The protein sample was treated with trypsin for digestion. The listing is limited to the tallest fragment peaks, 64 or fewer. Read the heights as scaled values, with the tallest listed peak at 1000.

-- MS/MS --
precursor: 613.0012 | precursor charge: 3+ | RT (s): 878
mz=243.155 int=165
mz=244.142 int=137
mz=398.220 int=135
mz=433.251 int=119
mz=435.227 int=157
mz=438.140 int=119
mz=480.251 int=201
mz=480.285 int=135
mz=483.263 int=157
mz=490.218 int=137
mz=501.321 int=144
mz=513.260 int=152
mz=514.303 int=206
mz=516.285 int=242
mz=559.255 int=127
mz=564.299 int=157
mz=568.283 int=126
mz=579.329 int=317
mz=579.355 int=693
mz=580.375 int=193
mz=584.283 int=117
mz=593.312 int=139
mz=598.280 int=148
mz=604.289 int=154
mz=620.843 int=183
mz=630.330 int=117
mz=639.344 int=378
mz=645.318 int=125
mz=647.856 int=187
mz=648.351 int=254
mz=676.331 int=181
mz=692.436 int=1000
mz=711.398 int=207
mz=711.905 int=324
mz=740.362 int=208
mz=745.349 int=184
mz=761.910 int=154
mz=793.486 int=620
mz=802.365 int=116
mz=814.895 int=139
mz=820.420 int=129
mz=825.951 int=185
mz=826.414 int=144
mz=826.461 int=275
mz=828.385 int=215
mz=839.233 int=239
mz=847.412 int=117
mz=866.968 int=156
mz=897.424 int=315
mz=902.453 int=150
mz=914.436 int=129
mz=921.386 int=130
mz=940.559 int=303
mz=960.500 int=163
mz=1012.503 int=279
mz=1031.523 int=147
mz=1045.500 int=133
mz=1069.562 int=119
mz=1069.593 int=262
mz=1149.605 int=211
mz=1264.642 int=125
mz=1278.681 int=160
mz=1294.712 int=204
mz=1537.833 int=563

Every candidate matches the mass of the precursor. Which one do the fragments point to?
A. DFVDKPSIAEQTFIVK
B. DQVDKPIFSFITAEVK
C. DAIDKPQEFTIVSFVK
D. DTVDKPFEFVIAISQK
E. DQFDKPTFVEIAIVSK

C, sequence DAIDKPQEFTIVSFVK.

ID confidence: 99%
Ions assigned: y4 (480.285) | y5 (579.355) | y6 (692.436) | y7 (793.486) | y8 (940.559) | y9 (1069.593) | y11 (1294.712) | y11^2 (647.856) | y12^2 (711.905) | y13 (1537.833) | y14^2 (825.951) | b8 (897.424) | y11-17^2 (639.344)